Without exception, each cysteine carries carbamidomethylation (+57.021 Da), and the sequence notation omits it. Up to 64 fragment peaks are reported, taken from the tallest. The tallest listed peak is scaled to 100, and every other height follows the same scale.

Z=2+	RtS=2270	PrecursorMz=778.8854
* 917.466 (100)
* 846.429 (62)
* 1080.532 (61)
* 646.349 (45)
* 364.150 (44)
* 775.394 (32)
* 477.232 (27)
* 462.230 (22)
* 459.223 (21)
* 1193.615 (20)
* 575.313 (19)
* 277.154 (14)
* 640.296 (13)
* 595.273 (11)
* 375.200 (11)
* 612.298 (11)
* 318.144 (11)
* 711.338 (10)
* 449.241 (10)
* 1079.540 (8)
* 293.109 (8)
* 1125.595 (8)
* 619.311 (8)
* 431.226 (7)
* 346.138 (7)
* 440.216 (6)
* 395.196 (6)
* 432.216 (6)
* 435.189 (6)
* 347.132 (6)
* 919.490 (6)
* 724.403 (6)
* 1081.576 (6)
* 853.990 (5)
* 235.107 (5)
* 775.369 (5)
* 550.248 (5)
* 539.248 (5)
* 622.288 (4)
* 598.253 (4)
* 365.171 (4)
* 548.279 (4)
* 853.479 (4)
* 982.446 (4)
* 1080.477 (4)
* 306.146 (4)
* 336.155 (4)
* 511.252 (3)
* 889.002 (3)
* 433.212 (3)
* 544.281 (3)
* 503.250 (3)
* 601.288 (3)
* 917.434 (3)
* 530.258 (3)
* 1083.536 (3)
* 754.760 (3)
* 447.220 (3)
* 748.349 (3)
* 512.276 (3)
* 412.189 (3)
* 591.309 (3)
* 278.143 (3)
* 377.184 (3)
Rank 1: EAYLYAAEALSAER, 0.99
Modifications: none; Molecular formula: C69H105N17O24; Theoretical neutral mass: 1555.7518 Da; Mass error: +2.8 ppm; Share of listed intensity explained: 75%; Bonds covered: 9 of 13; Observed mass: 1555.756 Da; Residues whose order the peaks leave open: E1-Y3, A12-R14
Assignments:
internal AY: 235.11
internal YL: 277.15
internal YAA: 306.15
a3: 336.16
b3-H2O: 346.14
b3: 364.15
y3: 375.20
internal YAAE: 435.19
internal YLY: 440.22
a4: 449.24
b4-H2O: 459.22
y4: 462.23
b4: 477.23
internal AYLY: 511.25
y5: 575.31
a5: 612.30
b5-H2O: 622.29
b5: 640.30
y6: 646.35
b6: 711.34
y7: 775.39
y8: 846.43
y9: 917.47
b9: 982.45
y10: 1080.53
y11: 1193.62

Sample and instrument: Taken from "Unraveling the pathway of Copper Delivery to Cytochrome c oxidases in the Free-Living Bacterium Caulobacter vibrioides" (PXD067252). Sample: Caulobacter vibrioides NA1000. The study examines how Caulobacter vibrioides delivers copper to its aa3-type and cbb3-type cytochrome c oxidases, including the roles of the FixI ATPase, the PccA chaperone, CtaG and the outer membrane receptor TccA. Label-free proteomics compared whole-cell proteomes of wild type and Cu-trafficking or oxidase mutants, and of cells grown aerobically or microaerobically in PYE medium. Experimental condition: strain: NA1000; material: whole cells. Peptides were produced with trypsin as the protease. Instrument = timsTOF Pro.